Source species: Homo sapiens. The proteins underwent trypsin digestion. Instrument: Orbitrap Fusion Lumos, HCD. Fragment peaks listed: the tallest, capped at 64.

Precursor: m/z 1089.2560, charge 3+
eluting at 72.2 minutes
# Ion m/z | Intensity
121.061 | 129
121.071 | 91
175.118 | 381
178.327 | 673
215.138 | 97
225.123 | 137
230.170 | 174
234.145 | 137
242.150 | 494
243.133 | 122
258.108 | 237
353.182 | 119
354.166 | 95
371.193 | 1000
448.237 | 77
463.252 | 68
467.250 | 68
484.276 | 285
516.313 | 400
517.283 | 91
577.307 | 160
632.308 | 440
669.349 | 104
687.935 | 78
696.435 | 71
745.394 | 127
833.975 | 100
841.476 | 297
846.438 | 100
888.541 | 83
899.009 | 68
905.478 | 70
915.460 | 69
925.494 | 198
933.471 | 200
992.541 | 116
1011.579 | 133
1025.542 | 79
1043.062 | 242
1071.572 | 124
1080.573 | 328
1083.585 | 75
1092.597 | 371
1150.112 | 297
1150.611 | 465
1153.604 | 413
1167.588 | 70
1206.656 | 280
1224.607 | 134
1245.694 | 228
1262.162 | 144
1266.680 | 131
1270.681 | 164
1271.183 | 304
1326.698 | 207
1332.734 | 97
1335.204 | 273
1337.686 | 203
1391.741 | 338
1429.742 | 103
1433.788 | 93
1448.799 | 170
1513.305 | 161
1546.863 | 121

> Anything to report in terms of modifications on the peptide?
Yes. On the peptide: a TMT 6/10/11-plex tag on K17 and a TMT 6/10/11-plex tag on K19.

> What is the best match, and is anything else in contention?
IQEIIEQLDVTTSEYEK[+229.1629]EK[+229.1629]LNER
Chance of being right: 99%

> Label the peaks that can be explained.
175.118 -> y1, 888.541 -> y5, 833.975 -> y9^2+, 992.541 -> y12^2+, 1043.062 -> y13^2+, 1092.597 -> y14^2+, 1150.112 -> y15^2+, 1206.656 -> y16^2+, 1270.681 -> y17^2+, 1335.204 -> y18^2+, 1391.741 -> y19^2+, 242.150 -> b2, 371.193 -> b3, 484.276 -> b4, 1262.162 -> y17-NH3^2+, 1326.698 -> y18-NH3^2+, 225.123 -> b2-NH3, 353.182 -> b3-H2O, 354.166 -> b3-NH3, 467.250 -> b4-NH3, 1083.585 -> prec-NH3^3+, 215.138 -> internal EI-CO, 243.133 -> internal EI, 258.108 -> internal QE, 230.170 -> whole tag, 1150.611 -> y15^2+ isotope, 1271.183 -> y17^2+ isotope

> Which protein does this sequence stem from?
60 kDa heat shock protein, mitochondrial (HSPD1, P10809), residues 371 to 393.

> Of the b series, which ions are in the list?
b2, b3 and b4.

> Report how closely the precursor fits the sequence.
Against the calculated m/z of 1089.2571, the error is -1.0 ppm.